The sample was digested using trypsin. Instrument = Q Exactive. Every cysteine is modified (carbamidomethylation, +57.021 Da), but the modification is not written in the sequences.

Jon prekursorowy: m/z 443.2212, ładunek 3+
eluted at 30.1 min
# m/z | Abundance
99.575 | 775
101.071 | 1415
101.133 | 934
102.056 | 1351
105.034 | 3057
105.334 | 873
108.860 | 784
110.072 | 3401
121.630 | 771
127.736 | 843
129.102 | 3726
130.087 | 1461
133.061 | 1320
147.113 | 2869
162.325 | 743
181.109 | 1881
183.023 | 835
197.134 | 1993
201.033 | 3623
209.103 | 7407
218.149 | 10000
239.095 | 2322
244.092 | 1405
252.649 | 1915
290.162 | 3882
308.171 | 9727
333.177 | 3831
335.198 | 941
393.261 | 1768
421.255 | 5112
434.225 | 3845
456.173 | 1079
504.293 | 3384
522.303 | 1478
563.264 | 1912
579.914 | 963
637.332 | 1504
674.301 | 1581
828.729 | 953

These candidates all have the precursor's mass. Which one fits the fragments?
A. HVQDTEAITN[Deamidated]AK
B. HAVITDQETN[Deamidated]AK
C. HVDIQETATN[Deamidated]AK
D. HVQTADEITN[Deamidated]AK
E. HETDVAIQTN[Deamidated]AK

B (HAVITDQETN[Deamidated]AK).

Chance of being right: 99%
Identified fragments: 147.113 y1 | 218.149 y2 | 333.177 y3 | 434.225 y4 | 563.264 y5 | 209.103 b2 | 308.171 b3 | 421.255 b4 | 522.303 b5 | 637.332 b6 | 129.102 y1-H2O | 130.087 y1-NH3 | 674.301 y6-NH3 | 290.162 b3-H2O | 504.293 b5-H2O | 252.649 b5-H2O^2 | 181.109 a2 | 393.261 a4 | 244.092 internal DQ | 101.071 Q immonium | 102.056 E immonium | 110.072 H immonium